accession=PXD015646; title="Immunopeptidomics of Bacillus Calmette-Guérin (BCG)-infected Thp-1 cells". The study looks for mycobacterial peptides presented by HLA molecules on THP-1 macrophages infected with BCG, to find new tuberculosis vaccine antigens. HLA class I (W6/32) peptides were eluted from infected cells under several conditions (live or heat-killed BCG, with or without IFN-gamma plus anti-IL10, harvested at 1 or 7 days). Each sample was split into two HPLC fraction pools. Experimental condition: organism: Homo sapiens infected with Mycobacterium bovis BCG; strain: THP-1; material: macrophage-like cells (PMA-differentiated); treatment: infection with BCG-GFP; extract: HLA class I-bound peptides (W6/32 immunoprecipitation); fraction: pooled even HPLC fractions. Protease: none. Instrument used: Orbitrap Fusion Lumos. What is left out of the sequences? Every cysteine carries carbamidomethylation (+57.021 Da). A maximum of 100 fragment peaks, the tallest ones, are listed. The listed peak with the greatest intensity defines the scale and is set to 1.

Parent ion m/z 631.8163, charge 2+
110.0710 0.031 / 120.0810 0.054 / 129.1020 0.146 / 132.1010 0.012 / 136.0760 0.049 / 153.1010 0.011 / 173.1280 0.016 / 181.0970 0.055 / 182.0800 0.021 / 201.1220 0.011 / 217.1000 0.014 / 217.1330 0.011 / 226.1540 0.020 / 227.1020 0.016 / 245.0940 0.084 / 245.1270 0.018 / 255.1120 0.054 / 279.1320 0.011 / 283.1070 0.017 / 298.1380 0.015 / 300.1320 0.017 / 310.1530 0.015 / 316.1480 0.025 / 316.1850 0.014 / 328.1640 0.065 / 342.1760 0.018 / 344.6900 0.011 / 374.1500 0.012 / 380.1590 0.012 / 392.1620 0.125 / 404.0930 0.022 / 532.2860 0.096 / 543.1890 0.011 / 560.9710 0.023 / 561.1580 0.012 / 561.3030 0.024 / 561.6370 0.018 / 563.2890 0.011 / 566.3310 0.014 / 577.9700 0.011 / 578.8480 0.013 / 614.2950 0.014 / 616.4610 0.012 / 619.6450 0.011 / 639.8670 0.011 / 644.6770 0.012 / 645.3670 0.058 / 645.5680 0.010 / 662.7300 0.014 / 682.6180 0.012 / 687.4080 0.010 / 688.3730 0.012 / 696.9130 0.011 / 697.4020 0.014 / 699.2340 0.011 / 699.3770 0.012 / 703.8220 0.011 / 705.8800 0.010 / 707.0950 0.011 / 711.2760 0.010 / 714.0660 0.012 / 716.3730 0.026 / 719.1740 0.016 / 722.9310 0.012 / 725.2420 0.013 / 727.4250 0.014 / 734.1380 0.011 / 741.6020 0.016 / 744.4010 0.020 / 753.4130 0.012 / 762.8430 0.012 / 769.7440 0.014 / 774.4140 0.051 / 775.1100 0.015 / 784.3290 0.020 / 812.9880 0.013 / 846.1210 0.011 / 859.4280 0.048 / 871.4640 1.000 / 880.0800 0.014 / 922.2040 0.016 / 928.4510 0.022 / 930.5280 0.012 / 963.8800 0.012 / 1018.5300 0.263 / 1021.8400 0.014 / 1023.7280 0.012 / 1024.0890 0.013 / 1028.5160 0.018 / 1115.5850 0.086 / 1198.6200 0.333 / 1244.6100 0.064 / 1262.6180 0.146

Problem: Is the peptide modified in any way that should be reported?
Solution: Yes. On the peptide: oxidation on M1.

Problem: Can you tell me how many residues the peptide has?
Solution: Peptide length = 10 residues.

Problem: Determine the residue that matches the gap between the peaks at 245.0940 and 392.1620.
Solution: The peaks are 147.0680 apart, matching phenylalanine (F) with residue mass 147.0684.

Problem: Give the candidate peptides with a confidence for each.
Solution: M(+15.99)PFPELPRPY 99%

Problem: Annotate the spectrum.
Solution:
120.0810	imm F
136.0760	imm Y
181.0970	b2-CH4SO
182.0800	y1
217.1000	a2
217.1330	internal PF-CO
227.1020	internal PE
245.0940	b2
245.1270	internal PF
279.1320	y2
328.1640	b3-CH4SO
374.1500	b3-H2O
392.1620	b3
532.2860	y4
645.3670	y5
774.4140	y6
871.4640	y7
1018.5300	y8
1115.5850	y9
1262.6180	precursor

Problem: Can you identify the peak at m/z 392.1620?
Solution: Ion: b3. m/z: 392.1620. Corresponds to the first 3 residues (MPF), charge 1+.

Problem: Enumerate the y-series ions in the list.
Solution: y1, y2, y4, y5, y6, y7, y8 and y9.

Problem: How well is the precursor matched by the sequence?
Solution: The deviation from the calculated m/z of 631.8155 is +1.2 ppm.

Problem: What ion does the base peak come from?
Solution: m/z 871.4640 represents y7, namely the last 7 residues (PELPRPY), charge 1+.